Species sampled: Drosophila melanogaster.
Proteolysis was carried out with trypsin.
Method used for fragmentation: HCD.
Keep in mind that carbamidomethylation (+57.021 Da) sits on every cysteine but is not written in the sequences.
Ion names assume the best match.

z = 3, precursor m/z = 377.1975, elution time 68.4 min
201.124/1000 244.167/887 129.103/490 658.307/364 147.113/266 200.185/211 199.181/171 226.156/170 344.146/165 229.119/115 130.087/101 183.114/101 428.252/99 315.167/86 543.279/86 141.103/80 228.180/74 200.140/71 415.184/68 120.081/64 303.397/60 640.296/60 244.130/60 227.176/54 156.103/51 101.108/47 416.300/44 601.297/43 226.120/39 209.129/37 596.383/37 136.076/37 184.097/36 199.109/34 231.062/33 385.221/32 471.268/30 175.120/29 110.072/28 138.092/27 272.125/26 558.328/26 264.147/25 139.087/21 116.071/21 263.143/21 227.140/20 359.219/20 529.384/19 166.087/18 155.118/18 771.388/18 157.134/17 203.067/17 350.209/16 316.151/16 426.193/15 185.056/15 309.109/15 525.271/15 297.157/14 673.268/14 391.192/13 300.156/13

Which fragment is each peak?
m/z 147.113: y1
m/z 244.167: y2
m/z 558.328: y5
m/z 229.119: b2
m/z 344.146: b3
m/z 771.388: b7
m/z 129.103: y1-18
m/z 130.087: y1-17
m/z 226.156: y2-18
m/z 227.140: y2-17
m/z 201.124: a2
m/z 316.151: a3
m/z 200.140: internal AK
m/z 203.067: internal DD-28
m/z 231.062: internal DD
m/z 244.130: internal KD
m/z 300.156: internal DLA
m/z 315.167: internal AKD
m/z 415.184: internal DDLA
m/z 428.252: internal DLAK
m/z 101.108: K immonium

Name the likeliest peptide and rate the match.
DLDDLAKDPK
ID confidence: almost certain, 99%

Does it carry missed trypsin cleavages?
1 in total, after K7.